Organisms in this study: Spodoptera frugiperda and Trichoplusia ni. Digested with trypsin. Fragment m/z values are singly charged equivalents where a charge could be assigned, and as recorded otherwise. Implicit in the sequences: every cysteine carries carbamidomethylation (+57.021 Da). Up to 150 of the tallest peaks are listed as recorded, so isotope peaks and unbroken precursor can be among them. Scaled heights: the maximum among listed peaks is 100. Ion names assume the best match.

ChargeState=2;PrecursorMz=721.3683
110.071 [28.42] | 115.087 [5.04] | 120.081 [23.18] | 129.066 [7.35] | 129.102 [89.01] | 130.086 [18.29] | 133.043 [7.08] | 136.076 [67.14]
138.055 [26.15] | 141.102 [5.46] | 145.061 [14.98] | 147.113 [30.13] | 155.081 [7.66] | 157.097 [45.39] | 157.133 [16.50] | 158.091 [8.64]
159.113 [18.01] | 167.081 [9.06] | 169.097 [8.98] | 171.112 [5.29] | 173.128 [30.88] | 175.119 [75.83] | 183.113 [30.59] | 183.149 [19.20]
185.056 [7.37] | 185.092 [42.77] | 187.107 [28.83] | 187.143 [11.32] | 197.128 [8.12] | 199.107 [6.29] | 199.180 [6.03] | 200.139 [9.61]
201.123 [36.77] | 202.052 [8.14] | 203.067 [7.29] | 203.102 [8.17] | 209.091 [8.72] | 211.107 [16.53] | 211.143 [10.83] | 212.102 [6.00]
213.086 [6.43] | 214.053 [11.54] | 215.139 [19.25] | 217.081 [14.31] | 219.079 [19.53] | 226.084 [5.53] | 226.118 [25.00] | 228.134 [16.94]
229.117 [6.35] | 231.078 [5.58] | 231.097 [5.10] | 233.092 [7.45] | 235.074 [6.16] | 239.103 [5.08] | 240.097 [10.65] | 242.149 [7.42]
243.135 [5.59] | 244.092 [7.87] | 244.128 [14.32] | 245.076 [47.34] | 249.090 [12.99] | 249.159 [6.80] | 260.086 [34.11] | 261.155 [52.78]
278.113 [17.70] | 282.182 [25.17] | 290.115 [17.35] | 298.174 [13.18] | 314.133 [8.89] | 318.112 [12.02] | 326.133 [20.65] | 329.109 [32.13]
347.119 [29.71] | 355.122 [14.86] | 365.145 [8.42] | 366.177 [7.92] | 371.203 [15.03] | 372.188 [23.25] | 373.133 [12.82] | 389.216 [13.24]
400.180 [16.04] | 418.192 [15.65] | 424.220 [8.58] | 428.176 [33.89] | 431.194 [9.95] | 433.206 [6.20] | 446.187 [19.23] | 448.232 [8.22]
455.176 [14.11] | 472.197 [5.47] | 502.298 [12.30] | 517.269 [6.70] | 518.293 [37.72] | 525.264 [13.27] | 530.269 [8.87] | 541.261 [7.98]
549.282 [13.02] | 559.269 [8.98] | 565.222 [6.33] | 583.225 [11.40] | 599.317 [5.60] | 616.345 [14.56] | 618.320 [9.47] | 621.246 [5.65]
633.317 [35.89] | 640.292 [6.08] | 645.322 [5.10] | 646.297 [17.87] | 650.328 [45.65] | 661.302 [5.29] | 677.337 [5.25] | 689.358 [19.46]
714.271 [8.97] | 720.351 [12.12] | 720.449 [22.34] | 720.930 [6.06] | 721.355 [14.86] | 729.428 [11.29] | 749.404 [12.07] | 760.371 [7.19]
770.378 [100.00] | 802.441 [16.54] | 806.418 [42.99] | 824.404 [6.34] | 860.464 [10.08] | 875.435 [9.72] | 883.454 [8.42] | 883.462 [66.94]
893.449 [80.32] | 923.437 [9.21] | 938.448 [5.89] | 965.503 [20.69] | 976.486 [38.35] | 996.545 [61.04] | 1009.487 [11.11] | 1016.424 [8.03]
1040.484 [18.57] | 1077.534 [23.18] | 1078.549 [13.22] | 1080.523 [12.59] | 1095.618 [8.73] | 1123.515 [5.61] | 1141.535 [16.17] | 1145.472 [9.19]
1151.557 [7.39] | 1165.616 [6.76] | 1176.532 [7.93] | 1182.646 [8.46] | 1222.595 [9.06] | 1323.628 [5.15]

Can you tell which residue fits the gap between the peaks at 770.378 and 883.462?
The interval measures 113.084 and matches leucine or isoleucine (L/I), residue mass 113.084.

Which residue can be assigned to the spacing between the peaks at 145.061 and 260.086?
With a residue mass of 115.027, aspartate (D) matches the gap of 115.025.

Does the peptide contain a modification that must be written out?
Modifications to report: none.

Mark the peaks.
immonium H at 110.071, b2 at 145.061, y1-NH3 at 158.091, y1 at 175.119, b3 at 260.086, b4-H2O at 329.109, b4 at 347.119, internal-IHD at 366.177, a5 at 418.192, b5-H2O at 428.176, b5 at 446.187, y4 at 518.293, b6-H2O at 541.261, b6 at 559.269, y5 at 633.317, y6 at 770.378, y7 at 883.462, y8 at 996.545, y9 at 1095.618, y10-NH3 at 1165.616, y10 at 1182.646

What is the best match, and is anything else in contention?
1. SGDSVIIHDITER (very strong, 99%)

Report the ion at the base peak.
The ion observed at m/z 770.378 is y6. It represents the last 6 residues (HDITER), charge 1+.

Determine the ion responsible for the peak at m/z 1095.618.
Assignment for m/z 1095.618: y9, i.e. the last 9 residues (VIIHDITER), charge 1+.

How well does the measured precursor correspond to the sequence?
The calculated m/z is 721.3677, so the error is +0.8 ppm.

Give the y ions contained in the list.
y1, y4, y5, y6, y7, y8, y9 and y10.